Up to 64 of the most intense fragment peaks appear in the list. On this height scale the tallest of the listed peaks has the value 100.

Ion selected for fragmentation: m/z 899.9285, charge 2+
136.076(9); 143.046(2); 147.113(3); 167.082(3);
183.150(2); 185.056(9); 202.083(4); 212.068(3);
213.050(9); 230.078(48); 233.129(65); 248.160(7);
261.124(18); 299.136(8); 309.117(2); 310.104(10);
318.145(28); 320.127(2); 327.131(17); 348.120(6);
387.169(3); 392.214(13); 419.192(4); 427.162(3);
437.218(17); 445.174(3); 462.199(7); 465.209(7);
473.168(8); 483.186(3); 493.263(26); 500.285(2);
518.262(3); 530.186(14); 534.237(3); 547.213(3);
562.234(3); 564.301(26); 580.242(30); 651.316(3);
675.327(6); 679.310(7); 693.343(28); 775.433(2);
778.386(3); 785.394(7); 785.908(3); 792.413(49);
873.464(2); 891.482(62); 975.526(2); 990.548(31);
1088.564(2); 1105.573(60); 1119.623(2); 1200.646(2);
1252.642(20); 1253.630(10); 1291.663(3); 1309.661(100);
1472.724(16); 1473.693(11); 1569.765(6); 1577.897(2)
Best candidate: DNPYGFDVVVEATGSTK - confident
Elemental formula: C79H119N19O29
Monoisotopic mass: 1797.8421 Da
Precursor error: +0.2 ppm
Matched intensity: 87%
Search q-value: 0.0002
Species: Verticillium dahliae
Matched peaks: 1309.66 -> y13, 233.13 -> internal PY-CO, 891.48 -> y9, 1105.57 -> y11, 792.41 -> y8, 230.08 -> b2, 990.55 -> y10, 580.24 -> internal PYGFD, 693.34 -> y7, 318.15 -> internal PYG, 493.26 -> y5, 564.30 -> y6, 1252.64 -> y12, 261.12 -> internal PY, 327.13 -> b3, 1472.72 -> y14, 530.19 -> b5-NH3, 392.21 -> y4, 310.10 -> b3-NH3, 213.05 -> b2-NH3, 136.08 -> imm Y, 473.17 -> b4-NH3, 299.14 -> a3, 785.39 -> y15²⁺, 679.31 -> internal PYGFDV, 248.16 -> y2, 675.33 -> y7-H2O, 1569.77 -> y15, 419.19 -> internal GFDV, 202.08 -> a2, 1291.66 -> y13-H2O, 212.07 -> b2-H2O, 547.21 -> b5, 147.11 -> y1, 483.19 -> internal YGFD, 320.13 -> internal GFD, 309.12 -> b3-H2O, 873.46 -> y9-H2O

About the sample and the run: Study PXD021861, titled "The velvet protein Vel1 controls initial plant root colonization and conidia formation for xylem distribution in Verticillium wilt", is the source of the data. The sample was obtained from Verticillium dahliae JR2. Sample conditions: strain: JR2; material: mycelium; medium: potato dextrose medium; time: 72 h growth; extract: GFP-Trap affinity pull-down. Peptides were produced with trypsin as the protease. Instrument = Q Exactive HF. Fragments with a clear isotope pattern were recalculated as singly charged ions.